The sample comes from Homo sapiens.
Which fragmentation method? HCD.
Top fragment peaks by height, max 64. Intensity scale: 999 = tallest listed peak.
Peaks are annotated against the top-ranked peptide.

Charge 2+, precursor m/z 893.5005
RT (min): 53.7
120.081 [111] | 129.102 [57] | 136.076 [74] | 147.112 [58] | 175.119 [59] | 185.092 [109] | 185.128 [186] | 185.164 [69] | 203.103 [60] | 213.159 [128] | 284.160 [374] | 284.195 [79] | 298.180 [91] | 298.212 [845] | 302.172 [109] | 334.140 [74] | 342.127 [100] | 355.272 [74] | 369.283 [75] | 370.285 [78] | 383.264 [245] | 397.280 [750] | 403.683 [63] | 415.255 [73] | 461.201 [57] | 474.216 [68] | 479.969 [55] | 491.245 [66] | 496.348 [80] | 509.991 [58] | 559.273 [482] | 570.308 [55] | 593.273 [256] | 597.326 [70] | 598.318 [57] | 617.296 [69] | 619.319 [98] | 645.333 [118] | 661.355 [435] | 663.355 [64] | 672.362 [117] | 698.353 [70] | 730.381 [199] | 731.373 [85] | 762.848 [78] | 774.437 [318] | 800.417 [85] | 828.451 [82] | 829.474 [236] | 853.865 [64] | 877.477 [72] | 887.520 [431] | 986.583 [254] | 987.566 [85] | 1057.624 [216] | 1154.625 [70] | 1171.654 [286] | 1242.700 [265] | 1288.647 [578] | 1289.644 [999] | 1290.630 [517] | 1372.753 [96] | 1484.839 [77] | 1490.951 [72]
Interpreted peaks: 147.11 [y1 +K], 491.25 [y4 +QES], 661.36 [y6 +GI], 774.44 [y7 +L], 887.52 [y8 +L], 986.58 [y9 +V], 1057.62 [y10 +A], 1171.65 [y11 +N], 1242.70 [y12 +A], 1484.84 [y14 +LE], 203.10 [b2 +TT], 302.17 [b3 +V], 415.26 [b4 +L], 800.42 [b8], 129.10 [y1-18], 474.22 [y4-17], 1154.63 [y11-17], 185.09 [b2-18], 284.16 [b3-18], 597.33 [b6-18], 284.20 [int AVL], 383.26 [int VLLG], 397.28 [int AVLL]
Hits: {"TTVLEANAVLLGIQESK": "secure"}
Modifications: none; Calculated monoisotopic mass: 1784.9884 Da; Mass error: -1.1 ppm; Protein: Small ribosomal subunit protein bS1m (MRPS28, Q9Y2Q9); Observed mass: 1784.986 Da